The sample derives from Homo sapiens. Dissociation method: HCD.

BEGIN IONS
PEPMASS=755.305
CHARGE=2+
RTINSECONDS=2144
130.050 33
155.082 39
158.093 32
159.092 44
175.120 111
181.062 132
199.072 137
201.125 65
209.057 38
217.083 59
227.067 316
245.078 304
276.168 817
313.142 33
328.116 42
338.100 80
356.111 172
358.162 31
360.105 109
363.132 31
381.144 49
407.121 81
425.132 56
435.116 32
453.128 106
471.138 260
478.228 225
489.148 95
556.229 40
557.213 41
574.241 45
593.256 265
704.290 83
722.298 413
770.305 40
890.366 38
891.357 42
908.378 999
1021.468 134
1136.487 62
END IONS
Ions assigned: y(1)-NH3 158.09; imm(W) 159.09; y(1) 175.12; a(2) 217.08; b(2)-H2O 227.07; b(2) 245.08; y(2) 276.17; b(3)-H2O 356.11; int. EDI 358.16; int. DED 360.11; b(4)-H2O 471.14; y(4) 478.23; b(4) 489.15; y(5) 593.26; y(6)-H2O 704.29; y(6) 722.30; b(6)-H2O 770.31; y(7)-H2O 890.37; y(7)-NH3 891.36; y(7) 908.38; y(8) 1021.47; y(9) 1136.49
Peptide matches:
#1 EDEDIWEDSDTR 99%
Modified residues: none
Molecular formula: C61H88N16O29
Matched intensity: 81%
Residues the ladder does not order: E1-D2, S9-D10